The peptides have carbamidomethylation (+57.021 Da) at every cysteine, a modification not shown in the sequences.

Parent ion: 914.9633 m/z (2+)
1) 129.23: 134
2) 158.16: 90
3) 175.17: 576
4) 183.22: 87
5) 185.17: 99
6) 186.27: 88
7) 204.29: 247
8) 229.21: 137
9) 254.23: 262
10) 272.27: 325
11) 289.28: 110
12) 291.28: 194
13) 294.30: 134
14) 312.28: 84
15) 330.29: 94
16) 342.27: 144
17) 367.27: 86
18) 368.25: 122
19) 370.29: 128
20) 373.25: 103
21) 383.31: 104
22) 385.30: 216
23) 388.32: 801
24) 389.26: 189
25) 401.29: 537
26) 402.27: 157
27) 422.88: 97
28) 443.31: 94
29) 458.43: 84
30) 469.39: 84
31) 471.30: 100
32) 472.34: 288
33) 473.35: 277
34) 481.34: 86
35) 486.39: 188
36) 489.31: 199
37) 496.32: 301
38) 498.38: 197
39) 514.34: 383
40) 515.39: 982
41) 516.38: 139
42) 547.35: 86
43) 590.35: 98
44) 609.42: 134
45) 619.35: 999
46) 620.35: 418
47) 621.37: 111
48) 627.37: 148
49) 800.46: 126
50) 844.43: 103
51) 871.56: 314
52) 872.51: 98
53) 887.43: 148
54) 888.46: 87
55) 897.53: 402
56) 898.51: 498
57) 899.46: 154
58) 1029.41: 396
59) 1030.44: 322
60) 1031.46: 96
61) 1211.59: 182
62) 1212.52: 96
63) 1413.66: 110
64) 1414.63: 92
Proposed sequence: AFREDPQANPLTTPSGK
Posterior probability: 0.99
Chemical formula: C79H125N23O27
Precursor error: +0.3 ppm
Intensity explained: 50%
Bond coverage: 8 of 16
Protein: Dimethyl sulfoxide reductase DmsA (dmsA, P18775)
Species: Escherichia coli
Precursor neutral mass: 1827.912 Da
Stretches of unproven order: A1-D5, P6-Q7, A8-N9, P10-L11, G16-K17
Labelled peaks:
y1-18: 129.23
y2: 204.29
y3: 291.28
y4-18: 370.29
y4: 388.32
y4 iso1: 389.26
y5-18: 471.30
y5-17: 472.34
b4-18: 486.39
y5: 489.31
b9^2: 515.39
y6: 590.35
b5: 619.35
b5 iso1: 620.35
y8: 800.46
b7: 844.43
b8-18 or y9-17: 897.53
b8-17: 898.51
b8-17 iso1: 899.46
b9: 1029.41
b9 iso1: 1030.44

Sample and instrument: The sample was obtained from Escherichia coli. Clinical Escherichia coli and Klebsiella pneumoniae isolates were profiled by whole genome sequencing, broth microdilution susceptibility testing and shotgun proteomics to see which antimicrobial resistance proteins can be detected by LC-MS/MS and explain resistance to beta-lactams, aminoglycosides and fluoroquinolones. Protein abundances, including porins, were compared between resistant and susceptible isolates. The sample: material: cell pellet; medium: Mueller-Hinton II broth; time: overnight culture. Digestion enzyme: trypsin. Acquisition details: instrument Orbitrap Fusion Lumos, fragmentation HCD. The fragment scans are low resolution (about ±0.5 m/z).